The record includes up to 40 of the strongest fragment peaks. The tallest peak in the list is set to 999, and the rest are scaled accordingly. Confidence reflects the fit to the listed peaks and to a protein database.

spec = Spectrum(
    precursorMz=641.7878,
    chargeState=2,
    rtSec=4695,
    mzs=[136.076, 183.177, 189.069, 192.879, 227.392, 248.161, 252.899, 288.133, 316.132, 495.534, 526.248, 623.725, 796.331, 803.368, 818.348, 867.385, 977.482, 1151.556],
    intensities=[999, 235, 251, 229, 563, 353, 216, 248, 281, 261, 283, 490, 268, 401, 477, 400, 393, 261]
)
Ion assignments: y2 +TK 248.161 | y4 +YD 526.248 | y6 +EY 818.348 | b2 +MG 189.069 | imm(Y) 136.076
Best hit: MGYIEYYDTK (0.90)
Molecular formula: C59H83N11O19S; Theoretical neutral mass: 1281.5587 Da; Matched intensity: 36%; Bond coverage: 4 of 9; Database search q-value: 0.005; Source protein: Oligopeptide transport system permease protein AmiC (amiC, P0A4M7); Neutral mass: 1281.561 Da; Residues the ladder does not order: M1-G2, Y3-I4, E5-Y6, Y7-D8, T9-K10

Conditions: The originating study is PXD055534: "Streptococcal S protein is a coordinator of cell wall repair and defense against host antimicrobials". organism=Streptococcus pneumoniae D39. The study examines how the conserved streptococcal S protein (Ess) coordinates cell wall repair and modification in Streptococcus pneumoniae. Proteins interacting with the S protein were identified by GFP-Trap pull-down of a GFP-Ess fusion strain compared with a strain expressing GFP alone as a negative control, followed by LC-MS/MS. Conditions of this sample: strain: D39; material: cell lysate; medium: C+Y medium; time: exponential phase (OD600 0.2); extract: GFP-Trap pull-down. Proteins were proteolysed with trypsin. The measurements were made on Orbitrap Exploris 480.